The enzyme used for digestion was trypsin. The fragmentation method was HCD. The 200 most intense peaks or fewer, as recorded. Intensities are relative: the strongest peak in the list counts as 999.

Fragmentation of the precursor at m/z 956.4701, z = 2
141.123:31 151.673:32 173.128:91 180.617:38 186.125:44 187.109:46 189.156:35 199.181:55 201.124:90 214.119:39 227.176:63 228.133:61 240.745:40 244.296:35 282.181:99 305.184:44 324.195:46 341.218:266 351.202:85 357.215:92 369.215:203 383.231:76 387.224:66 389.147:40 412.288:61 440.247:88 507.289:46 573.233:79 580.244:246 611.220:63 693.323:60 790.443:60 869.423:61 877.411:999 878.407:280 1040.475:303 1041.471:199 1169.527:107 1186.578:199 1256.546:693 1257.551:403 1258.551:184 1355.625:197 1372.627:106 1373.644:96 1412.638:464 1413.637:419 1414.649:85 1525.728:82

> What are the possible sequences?
#1 VSISLGVSEYPSLC(cam)DSAK: high

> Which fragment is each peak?
187.109 → b2
201.124 → y2-17
282.181 → b3-18
305.184 → y3
357.215 → internal SLGV
369.215 → b4-18
387.224 → b4
389.147 → internal LC(cam)D
573.233 → internal PSLC(cam)D
580.244 → y5
693.323 → y6
877.411 → y8
878.407 → y8+i
1040.475 → y9
1041.471 → y9+i
1169.527 → y10
1256.546 → y11
1257.551 → y11+i
1258.551 → y11+2i
1355.625 → y12
1412.638 → y13
1413.637 → y13+i
1414.649 → y13+2i
1525.728 → y14